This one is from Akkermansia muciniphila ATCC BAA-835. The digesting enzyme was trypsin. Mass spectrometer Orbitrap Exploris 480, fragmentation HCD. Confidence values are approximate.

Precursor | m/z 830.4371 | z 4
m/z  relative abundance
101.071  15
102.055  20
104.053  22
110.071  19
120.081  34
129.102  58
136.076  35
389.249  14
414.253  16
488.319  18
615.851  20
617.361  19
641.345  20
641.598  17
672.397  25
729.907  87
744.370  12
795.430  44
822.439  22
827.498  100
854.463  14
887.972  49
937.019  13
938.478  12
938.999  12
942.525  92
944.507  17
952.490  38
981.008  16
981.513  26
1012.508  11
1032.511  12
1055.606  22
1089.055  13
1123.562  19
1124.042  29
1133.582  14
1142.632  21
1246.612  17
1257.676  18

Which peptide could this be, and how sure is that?
RSLAERIVYAAIDMANEGTDSIDPLEVITR
Chance of being right: 0.90

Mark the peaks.
102.055  immonium E
104.053  immonium M
136.076  immonium Y
389.249  y3
414.253  y7++
488.319  y4
615.851  b11++
617.361  y5
672.397  b12++
729.907  b13++
795.430  b14++
822.439  b15-NH3++
827.498  y7
887.972  b16++
942.525  y8
952.490  b17++
981.008  b18++
981.513  b18++ M+1
1055.606  y9
1123.562  b21-H2O++
1124.042  b21-NH3++
1142.632  y10
1246.612  b23++
1257.676  y11